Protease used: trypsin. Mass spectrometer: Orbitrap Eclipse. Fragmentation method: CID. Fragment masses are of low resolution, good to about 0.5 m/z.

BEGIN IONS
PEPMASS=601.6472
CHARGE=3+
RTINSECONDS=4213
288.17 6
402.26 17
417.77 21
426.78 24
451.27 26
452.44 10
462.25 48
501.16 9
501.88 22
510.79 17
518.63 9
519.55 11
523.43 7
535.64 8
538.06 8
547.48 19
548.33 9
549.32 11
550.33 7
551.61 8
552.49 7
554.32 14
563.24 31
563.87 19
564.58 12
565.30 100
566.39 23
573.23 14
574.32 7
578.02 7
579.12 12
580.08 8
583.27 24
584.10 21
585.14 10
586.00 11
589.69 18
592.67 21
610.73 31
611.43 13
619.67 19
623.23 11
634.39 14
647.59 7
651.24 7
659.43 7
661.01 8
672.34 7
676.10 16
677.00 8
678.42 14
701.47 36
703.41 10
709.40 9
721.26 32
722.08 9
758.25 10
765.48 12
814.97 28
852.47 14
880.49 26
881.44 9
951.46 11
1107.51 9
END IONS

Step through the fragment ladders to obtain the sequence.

With a charge of 3+, the precursor at m/z 601.6472 amounts to 1801.920 Da as a neutral molecule.

Stepping through the y ions from the C-terminus, beginning from water plus a proton (19.018):
y2 288.17: +269.15 = a gap consistent with L/I + R
y3 402.26: +114.09 = N
y4 565.30: +163.04 = Y
y5 678.42: +113.12 = L/I
y6 765.48: +87.06 = S
y7 880.49: +115.01 = D
y8 951.46: +70.97 = A
Subtract the last y ion from the whole peptide (MH+): 851.47 = a gap consistent with D + K(+304.21), after taking off the terminal +304.21

b ladder (N-terminus first), start = proton (1.007):
b? 634.39: +633.38 = a stretch of undetermined residues
b? 721.26: +86.87 = S
b? 852.47: +131.21 = M

Sequence with mass gaps: {633.38}SMADSLYN{269.15}. L is written for L/I.

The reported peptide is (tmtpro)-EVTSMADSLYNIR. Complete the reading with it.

633.38 Da is (tmtpro)-EVT, whose residues add up to 633.366.
269.15 Da is IR, whose residues add up to 269.185.
Whole peptide: calculated 1801.920 Da, measured 1801.920.

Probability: 0.99
Ion assignments:
ion	m/z
y2	288.17
y3	402.26
b6^2	462.25
b7-18^2	510.79
b8-18^2	554.32
b8^2	563.24
y4	565.30
y4+i	566.39
b9-18^2	610.73
b3	634.39
y5	678.42
b10^2	701.47
b4-18	703.41
b4	721.26
b4+i	722.08
y6	765.48
b12^2	814.97
b5	852.47
y7	880.49
y7+i	881.44
y8	951.46
b8-18	1107.51